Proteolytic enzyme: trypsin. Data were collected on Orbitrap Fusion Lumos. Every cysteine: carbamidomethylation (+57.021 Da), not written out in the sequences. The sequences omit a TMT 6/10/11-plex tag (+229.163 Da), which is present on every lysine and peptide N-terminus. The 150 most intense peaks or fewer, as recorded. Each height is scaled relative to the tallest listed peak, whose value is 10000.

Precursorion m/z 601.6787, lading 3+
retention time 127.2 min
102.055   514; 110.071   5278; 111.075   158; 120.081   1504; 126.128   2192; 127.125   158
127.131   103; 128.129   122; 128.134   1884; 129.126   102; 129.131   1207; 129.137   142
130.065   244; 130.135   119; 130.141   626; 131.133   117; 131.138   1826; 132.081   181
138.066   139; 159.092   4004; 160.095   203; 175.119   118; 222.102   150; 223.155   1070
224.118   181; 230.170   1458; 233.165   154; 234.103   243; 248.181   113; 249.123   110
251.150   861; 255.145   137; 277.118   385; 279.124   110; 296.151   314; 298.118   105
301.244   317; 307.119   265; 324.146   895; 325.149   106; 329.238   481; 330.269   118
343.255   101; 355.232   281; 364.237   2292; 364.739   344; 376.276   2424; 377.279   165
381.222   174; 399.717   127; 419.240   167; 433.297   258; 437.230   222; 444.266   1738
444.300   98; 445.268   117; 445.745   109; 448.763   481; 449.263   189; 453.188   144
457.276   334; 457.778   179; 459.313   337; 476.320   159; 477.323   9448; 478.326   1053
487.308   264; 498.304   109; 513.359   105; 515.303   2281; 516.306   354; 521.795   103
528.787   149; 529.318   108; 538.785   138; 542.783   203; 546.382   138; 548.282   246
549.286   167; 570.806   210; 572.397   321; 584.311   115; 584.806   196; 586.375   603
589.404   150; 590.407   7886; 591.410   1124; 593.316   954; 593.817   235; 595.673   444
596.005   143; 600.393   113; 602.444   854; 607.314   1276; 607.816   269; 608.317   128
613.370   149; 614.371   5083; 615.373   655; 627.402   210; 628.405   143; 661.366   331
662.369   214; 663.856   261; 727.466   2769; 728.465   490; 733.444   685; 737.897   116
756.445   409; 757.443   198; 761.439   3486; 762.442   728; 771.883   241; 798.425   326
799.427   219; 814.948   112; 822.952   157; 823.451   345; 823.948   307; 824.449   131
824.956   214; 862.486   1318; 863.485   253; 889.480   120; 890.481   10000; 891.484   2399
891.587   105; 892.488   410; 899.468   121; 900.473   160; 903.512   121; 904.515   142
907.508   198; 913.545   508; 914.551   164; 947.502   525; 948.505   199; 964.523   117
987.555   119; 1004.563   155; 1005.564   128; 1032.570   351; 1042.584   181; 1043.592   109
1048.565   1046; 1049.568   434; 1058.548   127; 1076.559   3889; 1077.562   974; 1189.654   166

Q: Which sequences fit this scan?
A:
1. VDAVFEWHITK 0.99

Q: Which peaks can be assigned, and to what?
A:
102.055	Imm-E
110.071	Imm-H
111.075	Imm-H iso1
120.081	Imm-F
126.128	reporter
127.125	reporter
127.131	reporter
128.129	reporter
128.134	reporter
129.126	reporter
129.131	reporter
129.137	reporter
130.135	reporter
130.141	reporter
131.133	reporter
131.138	reporter
159.092	Imm-W
160.095	Imm-W iso1
223.155	int HI-CO
230.170	intact tag
249.123	int FE-CO
251.150	int HI
277.118	int FE
296.151	int WH-CO
301.244	a1
324.146	int WH
325.149	int WH iso1
329.238	b1
355.232	y4-H2O^2
364.237	y4^2
364.739	y4^2 iso1
376.276	y1
377.279	y1 iso1
437.230	int WHI
444.266	b2
445.268	b2 iso1
448.763	y5-NH3^2
449.263	y5-NH3^2 iso1
453.188	int EWH
457.276	y5^2
457.778	y5^2 iso1
459.313	y2-H2O
477.323	y2
478.326	y2 iso1
487.308	a3
515.303	b3
516.306	b3 iso1
521.795	y6^2
572.397	y3-H2O
586.375	a4
590.407	y3
591.410	y3 iso1
595.673	prec-H2O^3
596.005	prec-H2O^3 iso1
607.314	b8^2
607.816	b8^2 iso1
608.317	b8^2 iso2
614.371	b4
615.373	b4 iso1
663.856	b9^2
727.466	y4
728.465	y4 iso1
733.444	a5
737.897	y10^2
761.439	b5
762.442	b5 iso1
862.486	a6
863.485	a6 iso1
890.481	b6
891.484	b6 iso1
892.488	b6 iso2
913.545	y5
914.551	y5 iso1
1042.584	y6
1043.592	y6 iso1
1048.565	a7
1049.568	a7 iso1
1058.548	b7-H2O
1076.559	b7
1077.562	b7 iso1
1189.654	y7

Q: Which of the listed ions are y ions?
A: y1, y2, y3, y4, y5, y6, y7 and y10.

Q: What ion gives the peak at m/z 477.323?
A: At m/z 477.323 the ion is y2, which denotes the last 2 residues (TK), charge 1+.

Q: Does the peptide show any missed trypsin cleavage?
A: None were missed.

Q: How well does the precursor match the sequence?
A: The calculated value is m/z 601.6784, and the resulting error is +0.6 ppm.